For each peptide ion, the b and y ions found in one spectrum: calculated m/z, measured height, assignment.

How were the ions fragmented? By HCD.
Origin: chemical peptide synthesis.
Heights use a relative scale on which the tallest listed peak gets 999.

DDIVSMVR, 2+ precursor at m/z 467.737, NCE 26
[
591.328 ... 999 <y5>
492.260 ... 793 <y4>
344.145 ... 235 <b3>
704.412 ... 181 <y6>
231.061 ... 170 <b2>
405.228 ... 70 <y3>
175.119 ... 50 <y1>
274.187 ... 25 <y2>
443.214 ... 20 <b4>
352.710 ... 12 <y6++>
819.439 ... 4 <y7>
530.246 ... 4 <b5>
296.168 ... 3 <y5++>
]

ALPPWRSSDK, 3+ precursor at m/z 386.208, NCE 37
[
147.113 ... 999 <y1>
875.437 ... 666 <y7>
438.222 ... 579 <y7++>
778.384 ... 401 <y6>
185.128 ... 326 <b2>
436.204 ... 132 <y4>
592.305 ... 124 <y5>
389.696 ... 67 <y6++>
486.749 ... 53 <y8++>
262.140 ... 36 <y2>
]

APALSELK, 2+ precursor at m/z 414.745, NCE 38
[
660.393 ... 999 <y6>
169.097 ... 990 <b2>
260.197 ... 801 <y2>
147.113 ... 720 <y1>
589.356 ... 586 <y5>
476.271 ... 467 <y4>
379.226 ... 350 <y7++>
240.134 ... 190 <b3>
757.445 ... 116 <y7>
389.239 ... 111 <y3>
]

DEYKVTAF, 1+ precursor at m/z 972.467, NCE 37
[
245.077 ... 999 <b2>
635.304 ... 315 <b5>
408.140 ... 172 <b3>
166.086 ... 93 <y1>
536.235 ... 51 <b4>
237.123 ... 44 <y2>
]